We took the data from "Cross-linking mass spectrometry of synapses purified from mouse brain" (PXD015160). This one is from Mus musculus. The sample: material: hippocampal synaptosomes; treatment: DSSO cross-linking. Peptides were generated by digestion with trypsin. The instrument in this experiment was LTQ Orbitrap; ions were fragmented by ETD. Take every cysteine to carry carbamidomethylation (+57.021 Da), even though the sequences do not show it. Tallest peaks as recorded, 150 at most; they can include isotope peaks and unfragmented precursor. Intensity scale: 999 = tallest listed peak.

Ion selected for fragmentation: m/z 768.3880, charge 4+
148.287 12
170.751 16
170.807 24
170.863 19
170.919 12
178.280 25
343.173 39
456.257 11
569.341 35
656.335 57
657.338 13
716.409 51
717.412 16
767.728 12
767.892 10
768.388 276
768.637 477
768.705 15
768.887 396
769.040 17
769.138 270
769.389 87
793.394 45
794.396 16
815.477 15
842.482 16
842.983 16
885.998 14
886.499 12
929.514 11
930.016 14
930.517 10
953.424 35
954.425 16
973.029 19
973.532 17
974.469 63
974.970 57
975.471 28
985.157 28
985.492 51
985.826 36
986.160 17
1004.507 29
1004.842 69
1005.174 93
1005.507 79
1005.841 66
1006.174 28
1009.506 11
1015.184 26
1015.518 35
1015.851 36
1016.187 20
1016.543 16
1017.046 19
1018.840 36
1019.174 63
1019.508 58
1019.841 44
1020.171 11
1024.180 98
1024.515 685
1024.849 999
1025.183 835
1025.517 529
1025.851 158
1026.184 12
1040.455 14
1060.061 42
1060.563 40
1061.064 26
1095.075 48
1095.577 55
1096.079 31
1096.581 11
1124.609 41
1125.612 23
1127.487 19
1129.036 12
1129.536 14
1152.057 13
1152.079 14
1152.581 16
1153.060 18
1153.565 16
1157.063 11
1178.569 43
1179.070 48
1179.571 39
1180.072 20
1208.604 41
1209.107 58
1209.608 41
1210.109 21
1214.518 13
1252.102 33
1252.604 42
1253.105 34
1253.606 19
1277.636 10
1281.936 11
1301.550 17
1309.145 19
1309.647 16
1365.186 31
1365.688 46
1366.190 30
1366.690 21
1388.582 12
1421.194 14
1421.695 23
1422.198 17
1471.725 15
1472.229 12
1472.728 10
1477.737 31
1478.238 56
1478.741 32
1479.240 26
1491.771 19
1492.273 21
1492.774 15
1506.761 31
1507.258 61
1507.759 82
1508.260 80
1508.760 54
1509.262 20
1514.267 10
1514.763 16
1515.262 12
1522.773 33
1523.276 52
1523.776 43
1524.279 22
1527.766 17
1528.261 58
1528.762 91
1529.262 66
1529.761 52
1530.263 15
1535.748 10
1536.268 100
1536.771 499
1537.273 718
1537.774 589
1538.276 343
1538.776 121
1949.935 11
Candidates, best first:
#1 TLETGHHCSSSSSLPVIHDPPVFLLDPK 99%
Precursor mass error: -0.0 ppm | Share of listed intensity explained: 28% | Bonds covered: 15 of 27 | From protein: Ubiquitin carboxyl-terminal hydrolase 54 (Usp54, Q8BL06) | Location: 1349-1376 | Organism: Mus musculus | Precursor neutral mass: 3069.523 Da
Fragment matches:
  343.173 z3
  456.257 z4
  569.341 z5
  656.335 c6
  657.338 c6 isotope
  716.409 z6
  717.412 z6+H
  768.388 p++++
  768.637 p++++ isotope
  768.887 p++++ 2nd isotope
  769.138 p++++ 3rd isotope
  793.394 c7
  794.396 c7 isotope
  815.477 z7
  842.482 z15++
  842.983 z15++ isotope
  885.998 z16++
  886.499 z16++ isotope
  929.514 z17++
  930.016 z17++ isotope
  930.517 z17++ 2nd isotope
  953.424 c8
  954.425 c8 isotope
  973.029 z18++
  973.532 z18++ isotope
  974.469 c18++
  974.970 c18++ isotope
  975.471 c18++ 2nd isotope
  985.157 z27+++
  985.492 z27+++ isotope
  985.826 z27+++ 2nd isotope
  986.160 z27+++ 3rd isotope
  1024.180 p+++
  1040.455 c9
  1060.061 z20++
  1060.563 z20++ isotope
  1061.064 z20++ 2nd isotope
  1124.609 z10
  1125.612 z10+H
  1127.487 c10
  1129.036 c21++
  1129.536 c21++ isotope
  1178.569 c22++
  1179.070 c22++ isotope
  1179.571 c22++ 2nd isotope
  1180.072 c22++ 3rd isotope
  1208.604 z22++
  1209.107 z22++ isotope
  1209.608 z22++ 2nd isotope
  1210.109 z22++ 3rd isotope
  1214.518 c11
  1252.102 c23++
  1252.604 c23++ isotope
  1253.105 c23++ 2nd isotope
  1253.606 c23++ 3rd isotope
  1301.550 c12
  1365.186 c25++
  1365.688 c25++ isotope
  1366.190 c25++ 2nd isotope
  1366.690 c25++ 3rd isotope
  1388.582 c13